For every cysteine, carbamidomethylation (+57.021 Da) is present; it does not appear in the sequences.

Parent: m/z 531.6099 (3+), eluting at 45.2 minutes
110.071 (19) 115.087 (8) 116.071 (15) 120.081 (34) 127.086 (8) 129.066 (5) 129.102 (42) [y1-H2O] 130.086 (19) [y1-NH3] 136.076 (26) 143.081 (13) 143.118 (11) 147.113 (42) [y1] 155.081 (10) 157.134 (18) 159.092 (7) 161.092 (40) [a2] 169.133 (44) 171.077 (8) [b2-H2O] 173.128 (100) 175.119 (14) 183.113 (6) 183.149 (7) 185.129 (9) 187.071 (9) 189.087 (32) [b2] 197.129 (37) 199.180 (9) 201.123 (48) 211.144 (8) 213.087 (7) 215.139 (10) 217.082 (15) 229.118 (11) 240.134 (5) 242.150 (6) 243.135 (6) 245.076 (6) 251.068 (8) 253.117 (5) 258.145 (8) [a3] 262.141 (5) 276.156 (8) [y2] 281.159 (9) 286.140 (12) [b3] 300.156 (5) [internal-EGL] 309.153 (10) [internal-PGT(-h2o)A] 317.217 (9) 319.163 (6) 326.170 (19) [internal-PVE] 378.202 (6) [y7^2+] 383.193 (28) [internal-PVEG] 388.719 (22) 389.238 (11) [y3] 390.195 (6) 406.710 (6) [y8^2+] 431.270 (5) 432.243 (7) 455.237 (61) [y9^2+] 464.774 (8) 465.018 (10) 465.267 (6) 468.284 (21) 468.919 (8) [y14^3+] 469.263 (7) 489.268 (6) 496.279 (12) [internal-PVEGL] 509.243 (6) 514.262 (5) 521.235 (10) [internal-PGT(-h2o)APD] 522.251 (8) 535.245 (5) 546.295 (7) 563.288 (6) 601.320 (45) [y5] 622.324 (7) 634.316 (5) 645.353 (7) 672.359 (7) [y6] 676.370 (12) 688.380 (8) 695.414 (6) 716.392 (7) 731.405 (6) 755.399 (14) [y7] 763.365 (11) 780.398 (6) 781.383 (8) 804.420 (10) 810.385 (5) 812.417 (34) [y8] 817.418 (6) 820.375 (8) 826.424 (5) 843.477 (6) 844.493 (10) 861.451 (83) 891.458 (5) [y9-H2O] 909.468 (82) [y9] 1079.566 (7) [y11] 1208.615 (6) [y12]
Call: TSPVEGLPGT(-h2o)APDLEK
Assignment confidence: 0.90
Modifications: dehydration on T10 | Molecular formula: C70H113N17O25 | Monoisotopic mass: 1591.8094 Da | Precursor mass error: -0.9 ppm | Backbone bonds with an ion: 12 of 15

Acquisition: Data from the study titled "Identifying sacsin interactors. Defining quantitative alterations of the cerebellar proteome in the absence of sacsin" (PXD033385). The study covers Homo sapiens and Mus musculus. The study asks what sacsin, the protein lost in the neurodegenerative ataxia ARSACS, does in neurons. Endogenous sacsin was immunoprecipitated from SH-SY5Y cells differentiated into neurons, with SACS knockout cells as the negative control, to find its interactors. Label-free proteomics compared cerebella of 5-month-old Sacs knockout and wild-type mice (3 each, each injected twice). Mouse cerebellum lysed in 8 M urea, in-solution trypsin digestion, label-free nLC-ESI-MS/MS on Orbitrap Exploris 480; sacsin immunoprecipitation eluates from differentiated SH-SY5Y cells analysed on Q Exactive HF. Proteolysis: trypsin. The peptide ions were fragmented by HCD.